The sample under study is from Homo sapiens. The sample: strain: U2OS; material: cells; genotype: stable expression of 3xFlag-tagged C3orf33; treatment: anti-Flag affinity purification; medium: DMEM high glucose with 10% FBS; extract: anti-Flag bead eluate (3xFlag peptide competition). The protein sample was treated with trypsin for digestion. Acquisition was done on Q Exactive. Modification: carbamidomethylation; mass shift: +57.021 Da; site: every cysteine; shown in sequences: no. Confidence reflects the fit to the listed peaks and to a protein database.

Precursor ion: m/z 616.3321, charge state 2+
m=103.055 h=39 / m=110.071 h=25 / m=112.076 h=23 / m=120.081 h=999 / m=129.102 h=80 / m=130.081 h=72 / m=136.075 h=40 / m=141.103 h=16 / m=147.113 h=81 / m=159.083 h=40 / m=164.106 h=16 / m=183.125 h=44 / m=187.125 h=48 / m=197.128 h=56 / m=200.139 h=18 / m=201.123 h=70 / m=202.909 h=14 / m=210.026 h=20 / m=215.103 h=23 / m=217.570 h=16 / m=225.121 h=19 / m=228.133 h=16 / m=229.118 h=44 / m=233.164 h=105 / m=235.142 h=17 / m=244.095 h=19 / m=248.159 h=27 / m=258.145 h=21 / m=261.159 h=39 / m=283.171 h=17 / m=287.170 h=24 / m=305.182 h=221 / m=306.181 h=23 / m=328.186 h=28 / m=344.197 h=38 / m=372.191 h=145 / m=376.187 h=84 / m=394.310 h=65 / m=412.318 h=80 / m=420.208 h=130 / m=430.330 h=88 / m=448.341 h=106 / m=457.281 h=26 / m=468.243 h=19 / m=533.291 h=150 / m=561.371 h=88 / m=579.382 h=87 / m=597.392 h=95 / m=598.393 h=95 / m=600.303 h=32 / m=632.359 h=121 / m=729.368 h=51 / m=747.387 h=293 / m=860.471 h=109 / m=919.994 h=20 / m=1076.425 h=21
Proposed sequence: (pyro)-QLFLDVLDGTK
Match confidence: high
Modifications: cyclisation to pyroglutamate on the N-terminus
Monoisotopic mass: 1230.6496 Da
Precursor error: +0.0 ppm
Explained intensity: 69%
Organism: Homo sapiens
Order not fixed by the main ion series: Q1-L2
Matched peaks:
m=103.055 h=39 = ? / m=110.071 h=25 = ? / m=112.076 h=23 = ? / m=120.081 h=999 = immonium F / m=129.102 h=80 = y(1)-H2O / m=130.081 h=72 = ? / m=136.075 h=40 = ? / m=141.103 h=16 = ? / m=147.113 h=81 = y(1) / m=159.083 h=40 = ? / m=164.106 h=16 = ? / m=183.125 h=44 = ? / m=187.125 h=48 = ? / m=197.128 h=56 = a(2) / m=200.139 h=18 = ? / m=201.123 h=70 = int(LD-CO) / m=202.909 h=14 = ? / m=210.026 h=20 = ? / m=215.103 h=23 = int(DV) / m=217.570 h=16 = ? / m=225.121 h=19 = b(2) / m=228.133 h=16 = ? / m=229.118 h=44 = int(LD) / m=233.164 h=105 = int(LF-CO) / m=235.142 h=17 = ? / m=244.095 h=19 = ? / m=248.159 h=27 = y(2) / m=258.145 h=21 = y(5)-H2O++ / m=261.159 h=39 = int(LF) / m=283.171 h=17 = ? / m=287.170 h=24 = y(3)-H2O / m=305.182 h=221 = y(3) / m=306.181 h=23 = ? / m=328.186 h=28 = int(LDV) / m=344.197 h=38 = a(3) / m=372.191 h=145 = b(3) / m=376.187 h=84 = int(FLD) / m=394.310 h=65 = ? / m=412.318 h=80 = ? / m=420.208 h=130 = y(4) / m=430.330 h=88 = ? / m=448.341 h=106 = ? / m=457.281 h=26 = ? / m=468.243 h=19 = b(4)-NH3 / m=533.291 h=150 = y(5) / m=561.371 h=88 = ? / m=579.382 h=87 = ? / m=597.392 h=95 = ? / m=598.393 h=95 = ? / m=600.303 h=32 = b(5) / m=632.359 h=121 = y(6) / m=729.368 h=51 = ? / m=747.387 h=293 = y(7) / m=860.471 h=109 = y(8) / m=919.994 h=20 = ? / m=1076.425 h=21 = ?